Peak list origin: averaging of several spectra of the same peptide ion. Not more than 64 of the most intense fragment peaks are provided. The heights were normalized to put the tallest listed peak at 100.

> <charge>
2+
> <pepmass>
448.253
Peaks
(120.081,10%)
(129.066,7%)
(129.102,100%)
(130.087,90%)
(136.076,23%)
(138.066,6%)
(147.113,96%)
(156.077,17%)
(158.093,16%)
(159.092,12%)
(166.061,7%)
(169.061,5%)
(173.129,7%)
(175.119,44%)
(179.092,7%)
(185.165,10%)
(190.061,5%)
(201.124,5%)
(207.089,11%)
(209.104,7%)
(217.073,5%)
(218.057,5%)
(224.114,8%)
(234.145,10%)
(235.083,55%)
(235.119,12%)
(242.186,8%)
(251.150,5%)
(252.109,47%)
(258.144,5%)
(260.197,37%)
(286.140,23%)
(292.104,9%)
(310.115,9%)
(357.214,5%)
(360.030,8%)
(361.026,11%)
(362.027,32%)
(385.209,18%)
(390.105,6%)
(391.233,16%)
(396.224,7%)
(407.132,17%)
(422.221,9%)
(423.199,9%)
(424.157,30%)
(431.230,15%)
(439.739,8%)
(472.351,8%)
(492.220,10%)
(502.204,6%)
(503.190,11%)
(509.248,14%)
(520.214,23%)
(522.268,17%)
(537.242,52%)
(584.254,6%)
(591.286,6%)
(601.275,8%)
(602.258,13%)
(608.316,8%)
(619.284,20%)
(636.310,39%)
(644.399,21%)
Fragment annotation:
* 147.113 = y1
* 260.197 = y2
* 472.351 = y4
* 644.399 = y6
* 391.233 = y7++
* 252.109 = b2
* 424.157 = b4
* 537.242 = b5
* 636.310 = b6
* 129.102 = y1-H2O
* 130.087 = y1-NH3
* 242.186 = y2-H2O
* 235.083 = b2-NH3
* 292.104 = b3-NH3
* 407.132 = b4-NH3
* 520.214 = b5-NH3
* 619.284 = b6-NH3
* 224.114 = a2
* 509.248 = a5
* 608.316 = a6
* 439.739 = precursor-NH3++
* 286.140 = GDI internal
* 310.115 = HGD internal
* 385.209 = GDIV internal
* 423.199 = HGDI internal
Candidates:
1) NHGDIVIK (prob. 0.99)
Modified residues: none
Formula: C39H66N12O12
Monoisotopic mass: 894.4923 Da
Explained intensity: 65%
Bond coverage: 6 of 7
Source protein: Peptidyl-prolyl cis-trans isomerase B (ppiB, P23869)
Protein's organism: Escherichia coli
Order taken from the database: G3-D4

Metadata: The sample under study is from Escherichia coli. Fragmentation mode: HCD.